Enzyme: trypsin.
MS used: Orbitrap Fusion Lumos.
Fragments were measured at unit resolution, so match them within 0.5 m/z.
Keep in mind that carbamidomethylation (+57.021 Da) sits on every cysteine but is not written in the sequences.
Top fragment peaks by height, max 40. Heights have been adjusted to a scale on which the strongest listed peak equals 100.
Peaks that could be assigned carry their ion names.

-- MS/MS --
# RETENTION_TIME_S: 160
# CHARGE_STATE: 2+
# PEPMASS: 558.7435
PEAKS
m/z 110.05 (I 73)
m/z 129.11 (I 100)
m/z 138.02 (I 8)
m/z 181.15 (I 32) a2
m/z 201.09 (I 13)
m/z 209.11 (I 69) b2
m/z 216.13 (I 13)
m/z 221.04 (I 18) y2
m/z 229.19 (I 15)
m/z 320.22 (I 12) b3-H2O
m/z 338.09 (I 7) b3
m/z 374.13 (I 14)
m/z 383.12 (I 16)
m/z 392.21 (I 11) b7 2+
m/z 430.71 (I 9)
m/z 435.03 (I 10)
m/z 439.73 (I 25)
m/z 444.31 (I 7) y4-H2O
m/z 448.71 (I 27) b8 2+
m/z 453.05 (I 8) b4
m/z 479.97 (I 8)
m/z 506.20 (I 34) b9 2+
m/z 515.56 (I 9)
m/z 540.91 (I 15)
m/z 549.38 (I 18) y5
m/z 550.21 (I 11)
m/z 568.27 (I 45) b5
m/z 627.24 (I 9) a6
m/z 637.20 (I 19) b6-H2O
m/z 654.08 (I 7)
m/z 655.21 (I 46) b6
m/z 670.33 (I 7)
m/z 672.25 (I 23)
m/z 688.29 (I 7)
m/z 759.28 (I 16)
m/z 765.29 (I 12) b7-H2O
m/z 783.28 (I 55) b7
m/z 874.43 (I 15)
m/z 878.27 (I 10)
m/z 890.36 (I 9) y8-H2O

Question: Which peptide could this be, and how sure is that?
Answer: HAEDDSKIDS, 99%

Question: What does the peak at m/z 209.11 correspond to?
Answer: m/z: 209.11 | Ion: b2 | Description: the first 2 residues (HA), charge 1+